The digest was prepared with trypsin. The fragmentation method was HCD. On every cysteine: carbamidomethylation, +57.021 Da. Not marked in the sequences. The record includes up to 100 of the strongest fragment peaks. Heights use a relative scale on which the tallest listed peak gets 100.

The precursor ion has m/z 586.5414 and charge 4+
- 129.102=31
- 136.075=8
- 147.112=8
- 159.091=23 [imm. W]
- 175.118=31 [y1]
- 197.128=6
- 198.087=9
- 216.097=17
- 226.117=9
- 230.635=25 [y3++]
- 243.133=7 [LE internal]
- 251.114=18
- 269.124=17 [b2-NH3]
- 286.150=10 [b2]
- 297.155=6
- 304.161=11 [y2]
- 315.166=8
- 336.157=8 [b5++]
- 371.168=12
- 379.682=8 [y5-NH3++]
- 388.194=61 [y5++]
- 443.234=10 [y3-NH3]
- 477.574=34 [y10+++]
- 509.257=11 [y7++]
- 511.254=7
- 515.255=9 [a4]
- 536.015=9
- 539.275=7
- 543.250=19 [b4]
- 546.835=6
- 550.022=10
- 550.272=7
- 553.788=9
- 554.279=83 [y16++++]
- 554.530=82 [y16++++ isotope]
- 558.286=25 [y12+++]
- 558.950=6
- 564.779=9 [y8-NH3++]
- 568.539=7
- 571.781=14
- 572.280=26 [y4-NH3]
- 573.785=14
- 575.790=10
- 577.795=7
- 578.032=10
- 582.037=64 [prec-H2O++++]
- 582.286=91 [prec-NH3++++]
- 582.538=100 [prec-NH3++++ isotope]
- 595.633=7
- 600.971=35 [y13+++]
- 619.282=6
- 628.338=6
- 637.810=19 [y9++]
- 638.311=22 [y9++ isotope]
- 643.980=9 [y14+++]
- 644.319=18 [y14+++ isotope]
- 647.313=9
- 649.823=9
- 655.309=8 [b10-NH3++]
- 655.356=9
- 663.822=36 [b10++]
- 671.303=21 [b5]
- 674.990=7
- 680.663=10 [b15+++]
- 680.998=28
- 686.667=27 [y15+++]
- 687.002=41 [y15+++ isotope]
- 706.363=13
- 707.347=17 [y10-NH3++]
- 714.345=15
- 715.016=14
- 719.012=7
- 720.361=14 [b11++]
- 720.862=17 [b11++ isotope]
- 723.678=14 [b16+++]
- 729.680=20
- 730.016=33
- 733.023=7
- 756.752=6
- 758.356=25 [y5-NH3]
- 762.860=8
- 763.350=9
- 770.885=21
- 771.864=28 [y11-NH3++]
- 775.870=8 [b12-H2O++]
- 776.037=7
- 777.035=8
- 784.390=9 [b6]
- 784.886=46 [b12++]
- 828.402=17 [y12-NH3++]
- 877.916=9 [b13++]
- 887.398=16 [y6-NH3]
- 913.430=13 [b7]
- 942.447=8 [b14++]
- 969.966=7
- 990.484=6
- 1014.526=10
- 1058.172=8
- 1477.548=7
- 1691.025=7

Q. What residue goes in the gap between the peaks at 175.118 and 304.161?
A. Here the gap is 129.043, a match for glutamate (E) with its residue mass of 129.043.

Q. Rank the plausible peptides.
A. ERQEQLEREQLEWERER
Assignment confidence: very strong, 99%